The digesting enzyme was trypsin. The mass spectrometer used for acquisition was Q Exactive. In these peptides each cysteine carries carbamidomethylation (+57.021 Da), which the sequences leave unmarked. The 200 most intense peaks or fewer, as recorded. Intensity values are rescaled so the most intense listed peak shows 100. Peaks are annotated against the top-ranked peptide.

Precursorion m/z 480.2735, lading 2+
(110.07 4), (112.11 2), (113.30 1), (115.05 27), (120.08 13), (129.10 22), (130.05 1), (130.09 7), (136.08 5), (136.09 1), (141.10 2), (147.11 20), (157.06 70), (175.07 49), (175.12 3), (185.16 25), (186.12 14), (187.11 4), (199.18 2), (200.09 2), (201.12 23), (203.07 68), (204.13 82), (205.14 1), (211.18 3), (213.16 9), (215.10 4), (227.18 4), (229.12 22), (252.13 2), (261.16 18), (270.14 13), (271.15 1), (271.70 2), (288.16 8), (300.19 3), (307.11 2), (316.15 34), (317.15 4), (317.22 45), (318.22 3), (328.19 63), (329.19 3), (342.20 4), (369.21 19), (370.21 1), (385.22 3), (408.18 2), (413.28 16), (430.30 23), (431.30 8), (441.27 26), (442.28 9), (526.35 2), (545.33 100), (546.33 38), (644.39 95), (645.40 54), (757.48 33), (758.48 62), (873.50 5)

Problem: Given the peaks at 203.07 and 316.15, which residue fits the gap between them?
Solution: Delta = 113.08; match: leucine or isoleucine (L/I) (residue mass 113.08).

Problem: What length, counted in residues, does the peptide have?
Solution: A total of 9 residues.

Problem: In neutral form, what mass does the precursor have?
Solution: 958.532 Da, where the mass equals 2 times (m/z − 1.00728).

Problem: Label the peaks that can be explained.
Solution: [(129.10, "y1-H2O"), (130.09, "y1-NH3"), (147.11, "y1"), (175.07, "a2"), (185.16, "internal LV-CO"), (186.12, "y2-H2O"), (187.11, "y2-NH3"), (199.18, "internal LI-CO"), (201.12, "internal DL-CO"), (203.07, "b2"), (204.13, "y2"), (205.14, "y2 iso1"), (213.16, "internal LV"), (215.10, "internal VD"), (227.18, "internal LI"), (229.12, "internal DL"), (288.16, "a3"), (300.19, "y3-NH3"), (316.15, "b3"), (317.15, "b3 iso1"), (317.22, "y3"), (318.22, "y3 iso1"), (328.19, "internal DLV"), (329.19, "internal DLV iso1"), (342.20, "internal DLI"), (413.28, "y4-NH3"), (430.30, "y4"), (431.30, "y4 iso1"), (441.27, "internal LVDL"), (442.28, "internal LVDL iso1"), (545.33, "y5"), (546.33, "y5 iso1"), (644.39, "y6"), (645.40, "y6 iso1"), (757.48, "y7")]

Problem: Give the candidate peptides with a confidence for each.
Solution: SDLVDLIGK, 0.99